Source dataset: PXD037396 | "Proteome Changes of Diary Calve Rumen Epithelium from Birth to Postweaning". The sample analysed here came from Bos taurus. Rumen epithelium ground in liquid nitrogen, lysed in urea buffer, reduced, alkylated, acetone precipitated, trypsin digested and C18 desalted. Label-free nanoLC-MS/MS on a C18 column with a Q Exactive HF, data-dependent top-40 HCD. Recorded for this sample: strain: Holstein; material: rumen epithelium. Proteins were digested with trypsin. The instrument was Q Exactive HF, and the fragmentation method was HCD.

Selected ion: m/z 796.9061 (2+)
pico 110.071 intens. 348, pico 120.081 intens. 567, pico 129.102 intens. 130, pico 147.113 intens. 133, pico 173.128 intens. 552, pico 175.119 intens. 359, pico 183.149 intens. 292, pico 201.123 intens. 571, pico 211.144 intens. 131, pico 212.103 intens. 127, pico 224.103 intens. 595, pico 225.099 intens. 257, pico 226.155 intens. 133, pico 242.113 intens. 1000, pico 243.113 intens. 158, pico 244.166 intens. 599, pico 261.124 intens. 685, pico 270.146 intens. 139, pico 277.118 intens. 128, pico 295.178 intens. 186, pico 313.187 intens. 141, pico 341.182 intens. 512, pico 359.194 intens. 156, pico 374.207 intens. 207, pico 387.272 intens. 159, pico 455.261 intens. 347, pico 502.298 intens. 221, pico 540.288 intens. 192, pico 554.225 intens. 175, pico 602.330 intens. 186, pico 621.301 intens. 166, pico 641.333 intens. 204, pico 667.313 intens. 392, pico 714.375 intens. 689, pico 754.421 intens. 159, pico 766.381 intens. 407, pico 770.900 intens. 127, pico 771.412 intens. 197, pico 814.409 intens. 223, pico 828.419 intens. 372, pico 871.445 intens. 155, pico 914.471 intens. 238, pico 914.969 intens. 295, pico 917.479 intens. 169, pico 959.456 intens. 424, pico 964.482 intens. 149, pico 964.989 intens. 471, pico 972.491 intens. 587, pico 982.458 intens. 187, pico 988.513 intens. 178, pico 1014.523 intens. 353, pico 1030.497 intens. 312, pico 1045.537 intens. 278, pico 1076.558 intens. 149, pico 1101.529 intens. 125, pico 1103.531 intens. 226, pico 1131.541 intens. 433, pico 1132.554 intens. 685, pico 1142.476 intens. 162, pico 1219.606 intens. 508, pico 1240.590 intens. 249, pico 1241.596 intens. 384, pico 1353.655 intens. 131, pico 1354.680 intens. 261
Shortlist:
- [Acetyl]-AFLSSGAYLTHQQK (99%)
Modified residues: acetylation on the N-terminus
Monoisotopic mass: 1591.7995 Da
Backbone bonds with an ion: 10 of 13
Species: Bos taurus
Measured neutral mass: 1591.798 Da
Peak assignments: 147.113: y(1), 540.288: y(4), 641.333: y(5), 754.421: y(6), 917.479: y(7), 988.513: y(8), 1045.537: y(9), 1132.554: y(10), 1219.606: y(11), 261.124: b(2), 374.207: b(3), 129.102: y(1)-H2O, 243.113: b(2)-H2O, 110.071: Imm-H, 120.081: Imm-F